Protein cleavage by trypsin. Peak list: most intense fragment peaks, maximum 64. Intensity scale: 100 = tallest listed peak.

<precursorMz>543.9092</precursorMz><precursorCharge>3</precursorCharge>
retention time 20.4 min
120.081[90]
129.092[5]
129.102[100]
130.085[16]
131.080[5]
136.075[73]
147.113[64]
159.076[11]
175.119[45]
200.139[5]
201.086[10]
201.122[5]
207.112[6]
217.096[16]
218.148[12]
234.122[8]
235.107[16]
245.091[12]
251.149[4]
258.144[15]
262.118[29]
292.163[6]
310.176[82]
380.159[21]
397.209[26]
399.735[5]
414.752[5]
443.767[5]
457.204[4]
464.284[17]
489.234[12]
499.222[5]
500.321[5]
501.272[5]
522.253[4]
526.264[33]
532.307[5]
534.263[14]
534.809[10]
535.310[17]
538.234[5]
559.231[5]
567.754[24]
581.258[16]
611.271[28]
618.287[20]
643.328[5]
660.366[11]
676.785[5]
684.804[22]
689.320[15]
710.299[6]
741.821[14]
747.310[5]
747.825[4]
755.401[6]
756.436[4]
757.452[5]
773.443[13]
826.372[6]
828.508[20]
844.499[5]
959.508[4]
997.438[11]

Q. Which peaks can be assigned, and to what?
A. 120.081 -> Imm-F, 175.119 -> y1, 262.118 -> b2, 611.271 -> y11++, 567.754 -> y10++, 684.804 -> y12++, 618.287 -> y5, 689.320 -> y6, 741.821 -> y13++, 245.091 -> b2-NH3, 489.234 -> y4, 997.438 -> y9, 234.122 -> a2, 826.372 -> y7, 499.222 -> y9++, 538.234 -> precursor-NH3+++, 559.231 -> y10-NH3++

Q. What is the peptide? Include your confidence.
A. FNFSHGNHAEQGER
Assignment confidence: 0.99

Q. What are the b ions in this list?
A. b2.

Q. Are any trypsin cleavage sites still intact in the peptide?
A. Missed sites: 0.